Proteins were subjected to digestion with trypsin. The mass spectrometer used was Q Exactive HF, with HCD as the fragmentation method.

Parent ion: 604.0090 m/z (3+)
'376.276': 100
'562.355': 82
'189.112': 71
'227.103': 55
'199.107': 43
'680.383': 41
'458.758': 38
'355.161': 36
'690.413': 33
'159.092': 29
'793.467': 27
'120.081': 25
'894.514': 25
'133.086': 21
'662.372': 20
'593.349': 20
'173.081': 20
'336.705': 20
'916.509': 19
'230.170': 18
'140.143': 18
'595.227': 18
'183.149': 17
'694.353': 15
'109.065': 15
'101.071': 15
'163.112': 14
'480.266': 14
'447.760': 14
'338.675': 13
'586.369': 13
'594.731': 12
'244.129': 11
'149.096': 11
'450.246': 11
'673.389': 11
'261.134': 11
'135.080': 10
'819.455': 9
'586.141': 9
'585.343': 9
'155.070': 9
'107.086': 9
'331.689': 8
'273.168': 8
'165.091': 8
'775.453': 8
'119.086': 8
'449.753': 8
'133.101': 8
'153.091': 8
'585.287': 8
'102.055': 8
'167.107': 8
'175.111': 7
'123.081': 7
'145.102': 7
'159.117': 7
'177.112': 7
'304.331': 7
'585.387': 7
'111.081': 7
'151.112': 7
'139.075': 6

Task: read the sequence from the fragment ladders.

The uncharged mass of the precursor at m/z 604.0090 (3+) is 1809.005 Da.

The y-ion series, read from the C-terminus, with a start of 19.018 (water plus a proton):
y1 376.276: +357.258 = K(+229.16)
y2 562.355: +186.079 = W
y3 690.413: +128.058 = Q
y4 819.455: +129.042 = E
y5 916.509: +97.054 = P
Remaining mass between the last y ion and MH+: 893.50 = unidentified residues

The b ions, taken from the N-terminus, build up from a proton (1.007):
b2 480.266: +479.259 = a gap that could be S + Y, after taking off the terminal +229.16
b3 593.349: +113.083 = L/I
b4 680.383: +87.034 = S
b5 793.467: +113.084 = L/I
b6 894.514: +101.047 = T

Result: [479.259]LSLTPEQWK[TMT6plex], incomplete where a mass is shown. I and L are not distinguished.

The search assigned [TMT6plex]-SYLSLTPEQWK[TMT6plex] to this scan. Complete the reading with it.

[TMT6plex]-SY weighs 479.258, for the gap of 479.259.
Whole peptide: calculated 1809.008 Da, measured 1809.005.

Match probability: 99%
Peak labels: [(376.276, "y(1)"), (562.355, "y(2)"), (227.103, "int PE"), (199.107, "int TP"), (680.383, "b(4)"), (458.758, "y(5)++"), (355.161, "int PEQ"), (690.413, "y(3)"), (159.092, "immonium W"), (793.467, "b(5)"), (894.514, "b(6)"), (662.372, "b(4)-H2O"), (593.349, "b(3)"), (916.509, "y(5)"), (230.170, "cleaved tag"), (101.071, "immonium Q"), (480.266, "b(2)"), (450.246, "y(5)-NH3++"), (673.389, "y(3)-NH3"), (819.455, "y(4)"), (273.168, "y(2)-NH3++"), (775.453, "b(5)-H2O"), (449.753, "y(5)-H2O++"), (102.055, "immonium E")]